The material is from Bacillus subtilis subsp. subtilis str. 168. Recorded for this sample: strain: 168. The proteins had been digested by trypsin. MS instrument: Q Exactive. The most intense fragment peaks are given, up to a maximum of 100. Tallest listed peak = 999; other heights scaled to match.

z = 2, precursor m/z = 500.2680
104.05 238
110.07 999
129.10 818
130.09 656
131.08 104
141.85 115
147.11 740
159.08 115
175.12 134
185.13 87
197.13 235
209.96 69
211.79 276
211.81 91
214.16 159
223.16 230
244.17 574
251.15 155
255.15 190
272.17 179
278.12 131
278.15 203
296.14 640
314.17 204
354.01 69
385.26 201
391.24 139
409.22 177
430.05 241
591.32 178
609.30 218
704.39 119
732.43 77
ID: SAHIAELMK (confidence 99%)
Formula: C43H74N12O13S; Calculated monoisotopic mass: 998.5219 Da; Bonds covered: 6 of 8; Protein match: Probable ribosomal RNA small subunit methyltransferase B (rsmB, P94464); Taxon: Bacillus subtilis; Neutral mass: 998.521 Da
Peak labels:
y1 147.11
y2 278.15
y3 391.24
y5 591.32
y6 704.39
b2 159.08
b3 296.14
b4 409.22
b6 609.30
y1-18 129.10
y1-17 130.09
b3-18 278.12
a2 131.08
internal IA 185.13
internal HI-28 223.16
internal HI 251.15
internal IAE 314.17
imm. M 104.05
imm. H 110.07